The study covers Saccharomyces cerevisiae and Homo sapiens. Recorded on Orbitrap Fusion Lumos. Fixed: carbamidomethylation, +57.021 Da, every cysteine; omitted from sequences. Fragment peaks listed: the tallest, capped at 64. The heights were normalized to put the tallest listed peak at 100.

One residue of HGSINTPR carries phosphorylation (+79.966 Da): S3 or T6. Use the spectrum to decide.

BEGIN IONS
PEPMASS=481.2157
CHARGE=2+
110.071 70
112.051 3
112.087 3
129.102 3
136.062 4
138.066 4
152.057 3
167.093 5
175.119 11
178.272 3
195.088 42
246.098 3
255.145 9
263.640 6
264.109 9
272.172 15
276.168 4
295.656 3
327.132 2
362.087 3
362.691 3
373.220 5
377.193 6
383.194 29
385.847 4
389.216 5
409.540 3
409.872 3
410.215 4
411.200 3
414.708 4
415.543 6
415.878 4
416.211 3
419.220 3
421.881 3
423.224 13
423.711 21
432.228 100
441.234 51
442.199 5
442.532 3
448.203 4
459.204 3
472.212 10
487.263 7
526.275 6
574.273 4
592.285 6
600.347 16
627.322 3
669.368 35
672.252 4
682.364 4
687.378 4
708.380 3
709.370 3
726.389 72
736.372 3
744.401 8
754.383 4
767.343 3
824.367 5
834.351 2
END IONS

Answer: S3 (HGS[+79.9663]INTPR). Placement on S3 fits y3 at 373.220, y4 at 487.263 and y5 at 600.347; placement on T6 does not.

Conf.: 0.99
Peaks accounted for: 110.071 = imm H, 112.087 = imm R-NH3, 167.093 = a2, 175.119 = y1, 195.088 = b2, 255.145 = y2-NH3, 264.109 = b3-H3PO4, 272.172 = y2, 362.087 = b3, 373.220 = y3, 377.193 = b4-H3PO4, 432.228 = p-H3PO4++, 472.212 = p-H2O++, 487.263 = y4, 592.285 = b6-H3PO4, 600.347 = y5, 669.368 = y6-H3PO4, 672.252 = b6-H2O, 726.389 = y7-H3PO4, 767.343 = y6, 824.367 = y7